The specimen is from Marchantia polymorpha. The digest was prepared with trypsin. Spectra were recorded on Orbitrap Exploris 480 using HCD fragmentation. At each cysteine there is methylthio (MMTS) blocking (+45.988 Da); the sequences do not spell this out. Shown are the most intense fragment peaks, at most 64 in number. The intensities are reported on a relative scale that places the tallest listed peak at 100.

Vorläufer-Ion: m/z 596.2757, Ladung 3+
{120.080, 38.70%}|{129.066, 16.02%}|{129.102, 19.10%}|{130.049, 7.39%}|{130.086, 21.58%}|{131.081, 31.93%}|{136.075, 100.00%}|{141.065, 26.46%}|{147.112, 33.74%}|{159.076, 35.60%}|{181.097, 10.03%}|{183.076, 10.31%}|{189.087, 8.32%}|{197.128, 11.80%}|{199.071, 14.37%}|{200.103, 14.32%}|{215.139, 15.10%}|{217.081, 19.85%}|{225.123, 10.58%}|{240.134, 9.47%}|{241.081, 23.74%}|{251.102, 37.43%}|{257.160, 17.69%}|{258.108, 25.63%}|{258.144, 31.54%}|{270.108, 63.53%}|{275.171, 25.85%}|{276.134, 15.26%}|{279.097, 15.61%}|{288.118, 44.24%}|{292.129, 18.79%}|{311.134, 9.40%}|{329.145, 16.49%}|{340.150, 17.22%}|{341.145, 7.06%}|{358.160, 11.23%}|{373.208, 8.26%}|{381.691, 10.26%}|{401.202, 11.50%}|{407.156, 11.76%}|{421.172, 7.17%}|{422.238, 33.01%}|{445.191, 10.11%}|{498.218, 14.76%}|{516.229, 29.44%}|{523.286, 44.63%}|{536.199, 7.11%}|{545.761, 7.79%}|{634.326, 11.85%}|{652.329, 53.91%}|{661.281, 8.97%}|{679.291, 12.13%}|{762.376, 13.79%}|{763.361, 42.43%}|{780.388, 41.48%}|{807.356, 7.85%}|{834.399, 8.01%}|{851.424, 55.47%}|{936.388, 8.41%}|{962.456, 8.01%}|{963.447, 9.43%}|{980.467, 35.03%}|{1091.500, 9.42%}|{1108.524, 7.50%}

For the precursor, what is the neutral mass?
Evaluating 3 × (m/z − 1.00728) gives 1785.805 Da.

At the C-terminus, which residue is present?
K, lysine.

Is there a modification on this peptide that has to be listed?
None to report.

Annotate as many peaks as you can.
y1 +K 147.112, y2 +Q 275.171, y3 +F 422.238, y4 +T 523.286, y5 +E 652.329, y6 +Q 780.388, y7 +A 851.424, y8 +E 980.467, y9 +Q 1108.524, b2 +AS 159.076, b3 +E 288.118, b4 +I 401.202, b5 +D 516.229, b6 +Y 679.291, b7 +Q 807.356, b8 +E 936.388, y1-H2O 129.102, y1-NH3 130.086, y2-H2O 257.160, y2-NH3 258.144, y6-H2O 762.376, y6-NH3 763.361, y6-H2O^2 381.691, y7-NH3 834.399, y8-H2O 962.456, y8-NH3 963.447, y9-NH3 1091.500, y9-H2O^2 545.761, b2-H2O 141.065, b3-H2O 270.108, b5-H2O 498.218, b6-H2O 661.281, a2 131.081, a4 373.208, internal-SE-CO 189.087, internal-SE-H2O 199.071, internal-AQ 200.103, internal-SE 217.081, internal-DY-CO 251.102, internal-QE 258.108, internal-FQ 276.134, internal-DY 279.097, internal-YQ 292.129, internal-QEA-H2O 311.134, internal-QEA 329.145, internal-EID-H2O 340.150, internal-EID 358.160, internal-DYQ 407.156, internal-YQE 421.172, internal-SEID 445.191, internal-DYQE 536.199, F immonium 120.080, Y immonium 136.075

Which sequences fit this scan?
- ASEIDYQEAQETFQK, probability 0.99

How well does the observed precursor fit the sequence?
theoretical_mz=596.2759; error=-0.3 ppm.

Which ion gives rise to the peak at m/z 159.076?
The signal at m/z 159.076 corresponds to b2, namely the first 2 residues (AS), charge 1+.